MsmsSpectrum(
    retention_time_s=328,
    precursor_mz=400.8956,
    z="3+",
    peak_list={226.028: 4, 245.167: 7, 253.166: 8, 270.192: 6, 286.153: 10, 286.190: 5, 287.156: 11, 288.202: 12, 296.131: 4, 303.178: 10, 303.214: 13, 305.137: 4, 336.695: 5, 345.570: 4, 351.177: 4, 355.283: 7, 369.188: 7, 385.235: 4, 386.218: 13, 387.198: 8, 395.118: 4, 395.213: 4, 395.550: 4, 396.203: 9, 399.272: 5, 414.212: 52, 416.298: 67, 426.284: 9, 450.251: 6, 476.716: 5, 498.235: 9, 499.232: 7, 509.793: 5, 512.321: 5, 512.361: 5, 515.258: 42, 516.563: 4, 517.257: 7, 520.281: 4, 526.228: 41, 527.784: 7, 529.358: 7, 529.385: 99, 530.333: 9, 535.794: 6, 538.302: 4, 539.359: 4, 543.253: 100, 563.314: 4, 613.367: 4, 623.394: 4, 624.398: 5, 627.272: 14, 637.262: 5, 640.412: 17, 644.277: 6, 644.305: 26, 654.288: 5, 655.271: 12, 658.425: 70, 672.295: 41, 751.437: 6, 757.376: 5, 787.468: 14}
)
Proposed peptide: REQEELLRK 99%
PTMs: none; Formula: C50H89N17O17; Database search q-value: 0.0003; Measured neutral mass: 1199.665 Da
Matched peaks: 303.21 is y2 | 416.30 is y3 | 529.39 is y4 | 658.43 is y5 | 787.47 is y6 | 286.15 is b2 | 414.21 is b3 | 543.25 is b4 | 672.30 is b5 | 527.78 is b8²⁺ | 286.19 is y2-NH3 | 399.27 is y3-NH3 | 512.36 is y4-NH3 | 640.41 is y5-H2O | 385.24 is y6-H2O²⁺ | 396.20 is b3-H2O | 526.23 is b4-NH3 | 654.29 is b5-H2O | 655.27 is b5-NH3 | 386.22 is a3 | 515.26 is a4 | 644.31 is a5 | 270.19 is internal-LR | 512.32 is internal-ELLR

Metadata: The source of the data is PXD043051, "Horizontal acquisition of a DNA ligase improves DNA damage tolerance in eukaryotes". The sample material stems from Adineta vaga. The sample: material: whole animal soluble protein extract. Cleavage enzyme: trypsin. Instrument: timsTOF Pro.